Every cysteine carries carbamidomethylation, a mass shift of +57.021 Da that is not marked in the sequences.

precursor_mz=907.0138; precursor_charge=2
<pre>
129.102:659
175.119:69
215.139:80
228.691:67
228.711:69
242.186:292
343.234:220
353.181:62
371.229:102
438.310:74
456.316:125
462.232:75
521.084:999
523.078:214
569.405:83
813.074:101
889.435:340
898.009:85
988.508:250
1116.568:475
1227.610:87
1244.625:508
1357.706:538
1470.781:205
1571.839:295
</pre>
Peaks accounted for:
y1+ +R: 175.12
y4+ +TGE: 462.23
y8+: 889.44
y9+ +V: 988.51
y10+ +Q: 1116.57
y11+ +Q: 1244.63
y12+ +I: 1357.71
y13+ +I: 1470.78
y14+ +T: 1571.84
b2+ +LK: 242.19
b3+ +T: 343.23
b4+ +I: 456.32
b5+ +I: 569.41
y11-NH3+: 1227.61
b4-H2O+: 438.31
p-H2O++: 898.01
TI internal: 215.14
Candidate sequences: {"LKTIIQQVNAELTGER": 0.99}
Modifications: none
Molecular formula: C78H137N23O26
Theoretical neutral mass: 1812.0105 Da
Error: +1.4 ppm
Backbone bonds with an ion: 9 of 15
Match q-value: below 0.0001
Protein match: OmpH-like outer membrane protein (CCNA_01991, A0A0H3C992)
Location: 67-82
Precursor neutral mass: 1812.013 Da

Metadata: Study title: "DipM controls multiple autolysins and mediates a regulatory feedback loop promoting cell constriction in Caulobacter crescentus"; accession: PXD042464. Sample species: Caulobacter vibrioides. Conditions of this sample: strain: NA1000 derivative; material: cells; extract: anti-FLAG co-immunoprecipitation after formaldehyde crosslinking. Protein digestion was performed with trypsin. Acquisition: HCD on Q Exactive Plus.